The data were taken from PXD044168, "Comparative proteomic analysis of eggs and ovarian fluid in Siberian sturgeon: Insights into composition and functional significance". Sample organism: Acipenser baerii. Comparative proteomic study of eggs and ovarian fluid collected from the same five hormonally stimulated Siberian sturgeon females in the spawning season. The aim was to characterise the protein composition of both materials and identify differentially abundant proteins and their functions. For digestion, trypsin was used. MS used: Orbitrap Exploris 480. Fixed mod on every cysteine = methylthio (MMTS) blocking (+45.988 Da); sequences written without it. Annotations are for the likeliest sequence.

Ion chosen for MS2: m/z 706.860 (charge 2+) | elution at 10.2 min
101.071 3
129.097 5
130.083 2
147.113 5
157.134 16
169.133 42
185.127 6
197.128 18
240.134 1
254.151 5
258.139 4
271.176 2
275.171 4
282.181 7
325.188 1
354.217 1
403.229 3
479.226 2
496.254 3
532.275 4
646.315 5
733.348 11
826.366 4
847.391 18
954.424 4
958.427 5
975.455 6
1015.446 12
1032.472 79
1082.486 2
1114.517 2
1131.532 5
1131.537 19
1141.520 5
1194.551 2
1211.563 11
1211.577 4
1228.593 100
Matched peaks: y1 147.11; y2 275.17; y3 403.23; y4 532.28; y5 646.32; y6 733.35; y7 847.39; y8 975.46; y9 1032.47; y10 1131.54; y11 1228.59; b2 185.13; b3 282.18; y8-NH3 958.43; y8-H2O++ 479.23; y9-NH3 1015.45; y10-NH3 1114.52; y11-NH3 1211.56; a2 157.13; int. PV-CO 169.13; int. PV 197.13; int. PVG 254.15; int. PVGQN 496.25; immonium Q 101.07
Rank 1: ALPVGQNSNEQQK (prob. 0.99)
Modifications: none; Formula: C58H97N19O22; Calculated monoisotopic mass: 1411.7056 Da; Bonds covered: 11 of 12; Observed mass: 1411.705 Da; Termini: one end was not made by the enzyme